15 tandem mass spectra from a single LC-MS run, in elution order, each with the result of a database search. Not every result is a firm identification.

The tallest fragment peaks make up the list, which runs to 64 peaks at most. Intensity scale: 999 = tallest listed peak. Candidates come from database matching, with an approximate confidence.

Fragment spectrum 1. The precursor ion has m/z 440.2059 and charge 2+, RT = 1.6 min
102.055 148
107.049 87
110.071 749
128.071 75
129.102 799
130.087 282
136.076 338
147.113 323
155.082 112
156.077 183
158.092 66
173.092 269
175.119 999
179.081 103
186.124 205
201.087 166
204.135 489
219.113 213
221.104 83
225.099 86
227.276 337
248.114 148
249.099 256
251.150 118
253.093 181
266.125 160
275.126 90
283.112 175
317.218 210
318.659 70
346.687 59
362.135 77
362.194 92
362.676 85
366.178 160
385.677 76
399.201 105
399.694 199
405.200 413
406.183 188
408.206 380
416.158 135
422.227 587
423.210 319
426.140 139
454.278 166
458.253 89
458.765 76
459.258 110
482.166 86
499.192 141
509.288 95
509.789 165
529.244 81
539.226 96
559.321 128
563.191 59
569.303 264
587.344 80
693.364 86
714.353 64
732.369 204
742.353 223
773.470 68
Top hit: M[+15.9949]YDHLGK
Estimated probability: 0.99
PTMs: oxidation on M1
Monoisotopic mass: 878.3956 Da
Precursor mass error: +1.8 ppm
Share of listed intensity explained: 41%
Bonds covered: 6 of 6
Order not fixed by the main ion series: none
Fragment assignments: 110.071 [imm H], 129.102 [y1-H2O], 130.087 [y1-NH3], 136.076 [imm Y], 147.113 [y1], 186.124 [y2-H2O], 204.135 [y2], 283.112 [a2], 317.218 [y3], 362.135 [b3-CH4SO], 366.178 [internal-DHL], 408.206 [precursor-CH4SO(2+)], 416.158 [internal-YDH], 454.278 [y4], 499.192 [b4-CH4SO], 529.244 [internal-YDHL], 563.191 [b4], 569.303 [y5], 714.353 [y6-H2O], 732.369 [y6]

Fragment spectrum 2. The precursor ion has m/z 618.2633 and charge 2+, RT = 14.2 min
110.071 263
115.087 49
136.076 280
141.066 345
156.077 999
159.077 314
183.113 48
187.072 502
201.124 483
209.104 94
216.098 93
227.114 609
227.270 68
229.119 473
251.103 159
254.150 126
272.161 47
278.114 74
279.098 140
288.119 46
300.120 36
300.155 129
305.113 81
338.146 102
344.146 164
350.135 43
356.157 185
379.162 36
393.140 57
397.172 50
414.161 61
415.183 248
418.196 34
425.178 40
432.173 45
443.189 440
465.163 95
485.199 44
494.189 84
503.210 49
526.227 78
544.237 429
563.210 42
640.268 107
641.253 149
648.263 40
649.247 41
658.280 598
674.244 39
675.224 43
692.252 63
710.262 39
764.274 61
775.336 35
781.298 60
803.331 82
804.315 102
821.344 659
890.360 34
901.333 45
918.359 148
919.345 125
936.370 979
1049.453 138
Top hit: ADIDYNTSEAH
Estimated probability: 0.99
PTMs: none
Monoisotopic mass: 1234.5102 Da
Precursor mass error: +1.5 ppm
Share of listed intensity explained: 86%
Bonds covered: 9 of 10
Order not fixed by the main ion series: A1-D2
Fragment assignments: 110.071 [imm H], 136.076 [imm Y], 156.077 [y1], 159.077 [a2], 187.072 [b2], 201.124 [internal-DI-CO], 209.104 [y2-H2O], 216.098 [internal-NT], 227.114 [y2], 229.119 [internal-DI], 251.103 [internal-DY-CO], 272.161 [a3], 278.114 [internal-YN], 279.098 [internal-DY], 288.119 [internal-SEA], 300.155 [b3], 338.146 [y3-H2O], 344.146 [internal-DID], 356.157 [y3], 379.162 [internal-YNT], 393.140 [internal-DYN], 397.172 [b4-H2O], 415.183 [b4], 425.178 [y4-H2O], 432.173 [internal-NTSE], 443.189 [y4], 494.189 [internal-DYNT], 526.227 [y5-H2O], 544.237 [y5], 640.268 [y6-H2O], 641.253 [y6-NH3], 658.280 [y6], 803.331 [y7-H2O], 804.315 [y7-NH3], 821.344 [y7], 918.359 [y8-H2O], 919.345 [y8-NH3], 936.370 [y8], 1049.453 [y9]

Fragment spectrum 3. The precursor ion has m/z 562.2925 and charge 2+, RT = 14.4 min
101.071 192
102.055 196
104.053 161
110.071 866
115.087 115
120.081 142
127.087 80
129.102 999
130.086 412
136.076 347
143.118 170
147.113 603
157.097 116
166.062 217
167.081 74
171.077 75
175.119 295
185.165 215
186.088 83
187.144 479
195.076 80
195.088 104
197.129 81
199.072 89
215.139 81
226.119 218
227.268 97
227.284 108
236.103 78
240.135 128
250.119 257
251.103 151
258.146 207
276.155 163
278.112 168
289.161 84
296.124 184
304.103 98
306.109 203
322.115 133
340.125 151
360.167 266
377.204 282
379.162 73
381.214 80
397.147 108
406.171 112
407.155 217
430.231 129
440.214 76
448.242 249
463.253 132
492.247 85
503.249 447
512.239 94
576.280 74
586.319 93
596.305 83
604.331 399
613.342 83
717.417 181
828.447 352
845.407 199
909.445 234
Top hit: TIGAGQSTFGGK
Estimated probability: 0.40
Alternative assignments: another sequence or form (prob. 0.60)
Fragment assignments: 101.071 [imm Q], 120.081 [imm F], 129.102 [y1-H2O], 130.086 [y1-NH3], 147.113 [y1], 186.088 [internal-GAG], 187.144 [a2], 197.129 [b2-H2O], 215.139 [b2], 492.247 [y5-NH3], 503.249 [y11-NH3(2+)], 596.305 [y6], 845.407 [b9-H2O], 909.445 [y10]

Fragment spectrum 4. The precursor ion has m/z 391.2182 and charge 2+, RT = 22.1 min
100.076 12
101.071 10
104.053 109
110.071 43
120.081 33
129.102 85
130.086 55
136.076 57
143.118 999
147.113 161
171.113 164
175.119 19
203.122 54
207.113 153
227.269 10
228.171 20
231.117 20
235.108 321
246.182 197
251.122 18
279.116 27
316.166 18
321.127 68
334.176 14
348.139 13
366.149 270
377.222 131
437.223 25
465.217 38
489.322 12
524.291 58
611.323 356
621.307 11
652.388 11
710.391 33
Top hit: AVSFMVK
Estimated probability: 0.99
PTMs: none
Monoisotopic mass: 780.4204 Da
Precursor mass error: +1.9 ppm
Share of listed intensity explained: 92%
Bonds covered: 6 of 6
Order not fixed by the main ion series: none
Fragment assignments: 104.053 [imm M], 120.081 [imm F], 129.102 [y1-H2O], 130.086 [y1-NH3], 143.118 [a2], 147.113 [y1], 171.113 [b2], 203.122 [internal-MV-CO], 207.113 [internal-SF-CO], 228.171 [y2-H2O], 231.117 [internal-MV], 235.108 [internal-SF], 246.182 [y2], 251.122 [internal-FM-CO], 279.116 [internal-FM], 316.166 [internal-VSF-H2O], 334.176 [internal-VSF], 348.139 [internal-SFM-H2O], 366.149 [internal-SFM], 377.222 [y3], 465.217 [internal-VSFM], 524.291 [y4], 611.323 [y5], 710.391 [y6]

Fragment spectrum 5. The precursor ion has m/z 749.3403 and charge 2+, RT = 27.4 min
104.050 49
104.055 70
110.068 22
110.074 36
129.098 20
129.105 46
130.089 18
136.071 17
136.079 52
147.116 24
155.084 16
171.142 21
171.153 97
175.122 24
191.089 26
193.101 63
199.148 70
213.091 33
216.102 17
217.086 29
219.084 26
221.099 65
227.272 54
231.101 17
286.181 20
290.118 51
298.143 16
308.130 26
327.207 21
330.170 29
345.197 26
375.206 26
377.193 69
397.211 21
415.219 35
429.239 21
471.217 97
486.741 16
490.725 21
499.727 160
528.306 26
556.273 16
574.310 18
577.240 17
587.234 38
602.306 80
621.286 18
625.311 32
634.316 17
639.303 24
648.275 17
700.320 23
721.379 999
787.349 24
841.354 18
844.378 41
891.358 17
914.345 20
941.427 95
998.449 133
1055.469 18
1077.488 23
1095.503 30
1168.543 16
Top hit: VVSEITESNGSSSMA
Estimated probability: 0.85
Alternative assignments: another sequence or form (prob. 0.15)
PTMs: none
Monoisotopic mass: 1496.6665 Da
Precursor mass error: -0.3 ppm
Share of listed intensity explained: 14%
Bonds covered: 6 of 14
Order not fixed by the main ion series: T6-S12, M14-A15
Fragment assignments: 104.055 [imm M], 171.153 [a2], 199.148 [b2], 221.099 [y2], 286.181 [b3], 290.118 [y3-H2O], 308.130 [y3], 397.211 [b4-H2O], 415.219 [b4], 528.306 [b5]

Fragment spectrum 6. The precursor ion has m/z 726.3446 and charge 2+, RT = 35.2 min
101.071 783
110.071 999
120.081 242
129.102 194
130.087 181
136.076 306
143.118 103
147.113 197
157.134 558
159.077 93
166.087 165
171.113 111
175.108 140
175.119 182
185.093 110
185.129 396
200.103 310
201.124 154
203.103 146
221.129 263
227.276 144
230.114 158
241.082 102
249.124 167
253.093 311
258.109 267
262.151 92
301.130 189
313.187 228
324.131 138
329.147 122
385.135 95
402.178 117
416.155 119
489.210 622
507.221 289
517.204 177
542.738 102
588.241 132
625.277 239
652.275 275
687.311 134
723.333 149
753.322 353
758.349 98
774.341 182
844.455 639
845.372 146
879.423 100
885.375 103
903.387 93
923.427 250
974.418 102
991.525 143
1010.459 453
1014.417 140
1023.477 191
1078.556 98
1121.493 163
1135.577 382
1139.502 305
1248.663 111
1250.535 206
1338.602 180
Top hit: IAQESGLTYHDAF
Estimated probability: 0.99
PTMs: none
Monoisotopic mass: 1450.6729 Da
Precursor mass error: +1.2 ppm
Share of listed intensity explained: 61%
Bonds covered: 9 of 12
Order not fixed by the main ion series: G6-L7, H10-A12
Fragment assignments: 101.071 [imm Q], 110.071 [imm H], 120.081 [imm F], 136.076 [imm Y], 143.118 [internal-GL-CO], 157.134 [a2], 166.087 [y1], 171.113 [internal-GL], 185.129 [b2], 200.103 [internal-AQ], 230.114 [internal-QE-CO], 253.093 [internal-HD], 258.109 [internal-QE], 301.130 [internal-YH], 313.187 [b3], 324.131 [internal-HDA], 329.147 [internal-AQE], 402.178 [internal-TYH], 416.155 [internal-YHD], 489.210 [y4], 517.204 [internal-TYHD], 625.277 [y11-H2O(2+)], 652.275 [y5], 753.322 [y6], 923.427 [y8], 1010.459 [y9], 1121.493 [y10-H2O], 1139.502 [y10], 1250.535 [y11-NH3], 1338.602 [y12]

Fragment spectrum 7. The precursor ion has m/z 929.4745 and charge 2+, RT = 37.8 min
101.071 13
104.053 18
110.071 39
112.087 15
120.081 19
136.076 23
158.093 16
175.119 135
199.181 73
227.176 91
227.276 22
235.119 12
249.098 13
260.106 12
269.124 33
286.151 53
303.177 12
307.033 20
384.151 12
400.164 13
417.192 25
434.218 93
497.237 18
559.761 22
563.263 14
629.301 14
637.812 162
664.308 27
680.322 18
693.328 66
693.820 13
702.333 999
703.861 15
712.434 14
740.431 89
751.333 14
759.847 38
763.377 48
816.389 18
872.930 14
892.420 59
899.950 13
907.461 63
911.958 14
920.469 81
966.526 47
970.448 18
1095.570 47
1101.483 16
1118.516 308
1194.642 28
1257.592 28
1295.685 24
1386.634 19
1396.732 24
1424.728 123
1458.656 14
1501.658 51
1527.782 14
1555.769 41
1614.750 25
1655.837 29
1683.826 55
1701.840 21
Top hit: LLIDERPEEVTEMQR
Estimated probability: 0.99
PTMs: none
Monoisotopic mass: 1856.9302 Da
Precursor mass error: +2.3 ppm
Share of listed intensity explained: 89%
Bonds covered: 13 of 14
Order not fixed by the main ion series: P7-E8
Fragment assignments: 101.071 [imm Q], 104.053 [imm M], 112.087 [imm R-NH3], 158.093 [y1-NH3], 175.119 [y1], 199.181 [a2], 227.176 [b2], 260.106 [internal-MQ], 286.151 [y2-NH3], 303.177 [y2], 417.192 [y3-NH3], 434.218 [y3], 559.761 [y9(2+)], 563.263 [y4], 629.301 [y10-NH3(2+)], 637.812 [y10(2+)], 664.308 [y5], 693.328 [y11-H2O(2+)], 693.820 [y11-NH3(2+)], 702.333 [y11(2+)], 703.861 [b12-H2O(2+)], 712.434 [a6], 740.431 [b6], 751.333 [y12-NH3(2+)], 759.847 [y12(2+)], 763.377 [y6], 816.389 [y13(2+)], 872.930 [y14(2+)], 892.420 [y7], 920.469 [precursor-H2O(2+)], 966.526 [b8], 1095.570 [b9], 1101.483 [y9-NH3], 1118.516 [y9], 1194.642 [b10], 1257.592 [y10-NH3], 1295.685 [b11], 1386.634 [y11-NH3], 1396.732 [a12], 1424.728 [b12], 1501.658 [y12-NH3], 1527.782 [a13], 1555.769 [b13], 1614.750 [y13-NH3], 1655.837 [a14], 1683.826 [b14]

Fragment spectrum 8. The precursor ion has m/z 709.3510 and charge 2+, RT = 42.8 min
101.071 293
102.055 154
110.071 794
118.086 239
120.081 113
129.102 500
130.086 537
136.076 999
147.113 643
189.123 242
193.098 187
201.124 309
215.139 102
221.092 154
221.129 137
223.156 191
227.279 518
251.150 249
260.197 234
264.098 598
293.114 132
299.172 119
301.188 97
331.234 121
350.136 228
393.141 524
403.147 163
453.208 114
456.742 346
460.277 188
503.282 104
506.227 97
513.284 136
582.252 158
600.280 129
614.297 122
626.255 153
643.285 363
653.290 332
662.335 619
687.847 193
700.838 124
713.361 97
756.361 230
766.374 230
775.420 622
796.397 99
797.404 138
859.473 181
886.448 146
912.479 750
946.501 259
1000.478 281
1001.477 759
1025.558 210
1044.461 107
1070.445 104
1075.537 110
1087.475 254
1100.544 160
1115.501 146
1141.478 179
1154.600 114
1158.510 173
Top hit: [+43.0058]-GYEIHISDEALK
Estimated probability: 0.85
Alternative assignments: another sequence or form (prob. 0.15)
PTMs: carbamylation on the N-terminus
Monoisotopic mass: 1416.6885 Da
Precursor mass error: -0.7 ppm
Share of listed intensity explained: 61%
Bonds covered: 9 of 11
Order not fixed by the main ion series: G1-Y2, S7-D8
Fragment assignments: 102.055 [imm E], 110.071 [imm H], 129.102 [y1-H2O], 130.086 [y1-NH3], 136.076 [imm Y], 147.113 [y1], 201.124 [internal-IS], 223.156 [internal-IH-CO], 251.150 [internal-IH], 260.197 [y2], 264.098 [b2], 293.114 [internal-YE], 331.234 [y3], 393.141 [b3], 403.147 [internal-SDEA], 453.208 [internal-HISD], 456.742 [y8(2+)], 460.277 [y4], 506.227 [b4], 513.284 [y9(2+)], 643.285 [b5], 662.335 [y6], 700.838 [precursor-NH3(2+)], 756.361 [b6], 775.420 [y7], 912.479 [y8], 1025.558 [y9], 1087.475 [b9], 1154.600 [y10], 1158.510 [b10]

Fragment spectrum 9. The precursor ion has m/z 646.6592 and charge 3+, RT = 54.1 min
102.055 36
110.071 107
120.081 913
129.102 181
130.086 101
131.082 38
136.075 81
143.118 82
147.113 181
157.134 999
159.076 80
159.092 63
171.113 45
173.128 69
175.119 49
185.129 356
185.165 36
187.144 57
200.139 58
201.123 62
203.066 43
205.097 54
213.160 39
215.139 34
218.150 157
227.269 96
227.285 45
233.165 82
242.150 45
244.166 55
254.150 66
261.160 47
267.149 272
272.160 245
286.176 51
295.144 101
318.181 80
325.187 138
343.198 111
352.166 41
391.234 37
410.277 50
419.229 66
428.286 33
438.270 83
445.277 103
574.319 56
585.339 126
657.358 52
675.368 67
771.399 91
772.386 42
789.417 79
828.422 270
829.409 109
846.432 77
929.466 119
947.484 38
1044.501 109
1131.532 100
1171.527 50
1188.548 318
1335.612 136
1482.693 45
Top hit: none found

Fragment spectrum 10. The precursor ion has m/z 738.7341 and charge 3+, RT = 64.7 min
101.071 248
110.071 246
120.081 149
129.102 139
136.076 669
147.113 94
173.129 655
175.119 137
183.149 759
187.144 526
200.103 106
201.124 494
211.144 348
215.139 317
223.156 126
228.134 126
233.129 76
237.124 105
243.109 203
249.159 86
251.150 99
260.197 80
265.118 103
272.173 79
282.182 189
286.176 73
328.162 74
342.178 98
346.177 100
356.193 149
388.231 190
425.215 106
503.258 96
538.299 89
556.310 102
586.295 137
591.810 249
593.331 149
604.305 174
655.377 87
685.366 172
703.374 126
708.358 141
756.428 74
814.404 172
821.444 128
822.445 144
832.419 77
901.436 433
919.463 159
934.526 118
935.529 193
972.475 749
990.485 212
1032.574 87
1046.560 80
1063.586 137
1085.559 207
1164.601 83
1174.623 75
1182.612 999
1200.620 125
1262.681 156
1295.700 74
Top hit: no reliable match

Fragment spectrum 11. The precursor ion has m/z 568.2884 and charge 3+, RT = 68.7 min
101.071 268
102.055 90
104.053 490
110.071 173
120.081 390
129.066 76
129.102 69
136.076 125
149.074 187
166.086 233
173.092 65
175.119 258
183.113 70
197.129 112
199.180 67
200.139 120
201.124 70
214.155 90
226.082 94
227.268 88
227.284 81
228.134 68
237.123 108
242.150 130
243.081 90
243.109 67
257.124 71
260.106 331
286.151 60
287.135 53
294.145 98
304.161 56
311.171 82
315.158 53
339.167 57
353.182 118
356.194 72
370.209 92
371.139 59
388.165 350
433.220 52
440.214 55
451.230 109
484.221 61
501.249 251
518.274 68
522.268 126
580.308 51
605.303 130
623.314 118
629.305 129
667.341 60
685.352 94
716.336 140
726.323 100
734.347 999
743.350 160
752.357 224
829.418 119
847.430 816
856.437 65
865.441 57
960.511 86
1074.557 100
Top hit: MQQLQNIIET[-18.0106]AFER
Estimated probability: 0.70
Alternative assignments: MQQLQNIIE[-18.0106]TAFER (prob. 0.20)
Fragment assignments (first sequence): 101.071 [imm Q], 102.055 [imm E], 104.053 [imm M], 120.081 [imm F], 175.119 [y1], 200.139 [internal-NI-CO], 214.155 [internal-QL-CO], 228.134 [internal-NI], 242.150 [internal-QL], 243.081 [b2-NH3], 243.109 [internal-QN], 257.124 [internal-QQ], 260.106 [b2], 286.151 [y2-H2O], 287.135 [y2-NH3], 304.161 [y2], 356.194 [internal-LQN], 370.209 [internal-QQL], 371.139 [b3-NH3], 388.165 [b3], 433.220 [y3-H2O], 451.230 [y3], 484.221 [b4-NH3], 501.249 [b4], 522.268 [y4], 605.303 [y5], 629.305 [b5], 716.336 [y6-H2O], 726.323 [b6-NH3], 734.347 [y6], 743.350 [b6], 829.418 [y7-H2O], 847.430 [y7], 856.437 [b7], 960.511 [y8], 1074.557 [y9]

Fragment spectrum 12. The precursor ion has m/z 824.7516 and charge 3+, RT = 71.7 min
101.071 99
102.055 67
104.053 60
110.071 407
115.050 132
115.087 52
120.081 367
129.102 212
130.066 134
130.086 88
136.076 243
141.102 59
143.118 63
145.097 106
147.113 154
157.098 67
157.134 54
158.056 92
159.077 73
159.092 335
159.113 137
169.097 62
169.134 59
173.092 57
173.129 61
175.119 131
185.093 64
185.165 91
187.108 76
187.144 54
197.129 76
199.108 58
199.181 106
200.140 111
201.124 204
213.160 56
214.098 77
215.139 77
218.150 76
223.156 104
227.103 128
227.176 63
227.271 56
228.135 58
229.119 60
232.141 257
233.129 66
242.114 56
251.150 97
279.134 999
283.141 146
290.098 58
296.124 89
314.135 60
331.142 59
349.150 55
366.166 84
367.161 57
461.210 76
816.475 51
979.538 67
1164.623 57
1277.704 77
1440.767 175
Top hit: GGSFIGLNPIHALYPANPESASPY
Estimated probability: 0.85
Alternative assignments: another sequence or form (prob. 0.15)
PTMs: none
Monoisotopic mass: 2471.2121 Da
Precursor mass error: +8.4 ppm
Share of listed intensity explained: 40%
Bonds covered: 7 of 23
Order not fixed by the main ion series: S3-F4, I5-A12, P15-A21, P23-Y24
Fragment assignments: 102.055 [imm E], 110.071 [imm H], 115.050 [b2], 120.081 [imm F], 136.076 [imm Y], 279.134 [y2], 283.141 [internal-PAN], 296.124 [internal-PES-H2O], 314.135 [internal-PES], 331.142 [b4-H2O], 349.150 [b4], 366.166 [y3], 1164.623 [b12], 1277.704 [b13], 1440.767 [b14]

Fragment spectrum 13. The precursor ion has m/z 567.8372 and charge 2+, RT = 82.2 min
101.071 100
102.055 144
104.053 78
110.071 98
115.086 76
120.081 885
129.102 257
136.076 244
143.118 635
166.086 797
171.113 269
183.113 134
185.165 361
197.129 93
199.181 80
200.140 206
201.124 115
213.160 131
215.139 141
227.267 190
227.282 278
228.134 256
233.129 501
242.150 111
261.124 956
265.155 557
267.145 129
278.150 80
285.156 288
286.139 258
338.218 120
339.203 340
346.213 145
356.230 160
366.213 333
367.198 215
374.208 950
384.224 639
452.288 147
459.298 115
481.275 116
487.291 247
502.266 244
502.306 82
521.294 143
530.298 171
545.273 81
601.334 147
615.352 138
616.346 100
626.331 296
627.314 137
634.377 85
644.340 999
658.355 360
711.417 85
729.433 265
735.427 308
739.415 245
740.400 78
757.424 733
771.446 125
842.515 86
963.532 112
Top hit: QVGVPYIIVF
Estimated probability: 0.90
PTMs: none
Monoisotopic mass: 1133.6485 Da
Precursor mass error: +10.0 ppm
Share of listed intensity explained: 65%
Bonds covered: 8 of 9
Order not fixed by the main ion series: Q1-V2
Fragment assignments: 101.071 [a1], 120.081 [imm F], 136.076 [imm Y], 166.086 [y1], 185.165 [internal-IV-CO], 197.129 [internal-VP], 200.140 [a2], 213.160 [internal-IV], 228.134 [b2], 233.129 [internal-PY-CO], 261.124 [internal-PY], 265.155 [y2], 267.145 [b3-H2O], 285.156 [b3], 356.230 [a4], 366.213 [b4-H2O], 367.198 [b4-NH3], 374.208 [internal-PYI], 384.224 [b4], 481.275 [b5], 487.291 [internal-PYII], 616.346 [a6], 626.331 [b6-H2O], 627.314 [b6-NH3], 644.340 [b6], 729.433 [a7], 739.415 [b7-H2O], 740.400 [b7-NH3], 757.424 [b7]

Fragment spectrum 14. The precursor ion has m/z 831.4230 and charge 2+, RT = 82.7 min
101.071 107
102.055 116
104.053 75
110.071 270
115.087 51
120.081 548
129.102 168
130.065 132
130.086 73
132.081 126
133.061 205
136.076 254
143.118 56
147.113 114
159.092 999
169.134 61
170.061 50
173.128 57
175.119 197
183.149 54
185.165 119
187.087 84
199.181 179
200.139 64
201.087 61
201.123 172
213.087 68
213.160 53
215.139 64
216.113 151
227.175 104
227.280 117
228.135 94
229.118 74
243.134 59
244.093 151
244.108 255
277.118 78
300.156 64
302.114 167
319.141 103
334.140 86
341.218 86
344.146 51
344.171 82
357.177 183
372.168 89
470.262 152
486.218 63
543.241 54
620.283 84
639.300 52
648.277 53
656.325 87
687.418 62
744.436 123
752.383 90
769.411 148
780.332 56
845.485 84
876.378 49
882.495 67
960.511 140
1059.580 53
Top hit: IINELEGIFEGAGWN
Estimated probability: 0.90
PTMs: none
Monoisotopic mass: 1660.8097 Da
Precursor mass error: +13.1 ppm
Share of listed intensity explained: 44%
Bonds covered: 7 of 14
Order not fixed by the main ion series: L5-G7, F9-G13
Fragment assignments: 102.055 [imm E], 120.081 [imm F], 133.061 [y1], 159.092 [imm W], 199.181 [a2], 227.175 [b2], 300.156 [internal-LEG], 302.114 [y2-NH3], 319.141 [y2], 334.140 [internal-FEG], 341.218 [b3], 357.177 [internal-INE], 372.168 [internal-GAGW], 470.262 [b4], 486.218 [internal-NELE], 752.383 [b7-NH3], 769.411 [b7], 780.332 [y7], 882.495 [b8]

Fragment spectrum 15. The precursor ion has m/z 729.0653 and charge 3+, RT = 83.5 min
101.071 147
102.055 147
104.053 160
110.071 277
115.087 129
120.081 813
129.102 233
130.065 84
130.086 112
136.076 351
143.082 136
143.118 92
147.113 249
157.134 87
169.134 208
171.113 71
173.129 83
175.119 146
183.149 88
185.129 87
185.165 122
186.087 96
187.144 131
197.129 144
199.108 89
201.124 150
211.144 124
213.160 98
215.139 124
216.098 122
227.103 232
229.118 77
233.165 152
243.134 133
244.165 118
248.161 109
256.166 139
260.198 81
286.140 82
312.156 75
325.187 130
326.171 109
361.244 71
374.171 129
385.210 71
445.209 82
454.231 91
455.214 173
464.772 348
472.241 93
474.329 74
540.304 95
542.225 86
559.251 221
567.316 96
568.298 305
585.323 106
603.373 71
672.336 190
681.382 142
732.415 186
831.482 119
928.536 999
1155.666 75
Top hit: TGEIIAGVGEEISKHAAVQFK picked at isotope +1
Estimated probability: 0.25
Alternative assignments: ALAM[+15.9949]ARTLADSPEIRQGLQK (prob. 0.25); another sequence or form (prob. 0.50)
Fragment assignments (first sequence): 101.071 [imm Q], 102.055 [imm E], 110.071 [imm H], 120.081 [imm F], 129.102 [y1-H2O], 130.086 [y1-NH3], 147.113 [y1], 286.140 [internal-VGE], 464.772 [y8(2+)], 567.316 [b6-H2O], 585.323 [b6], 928.536 [y8]

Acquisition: The peptides result from digestion with trypsin. Fragmentation by HCD.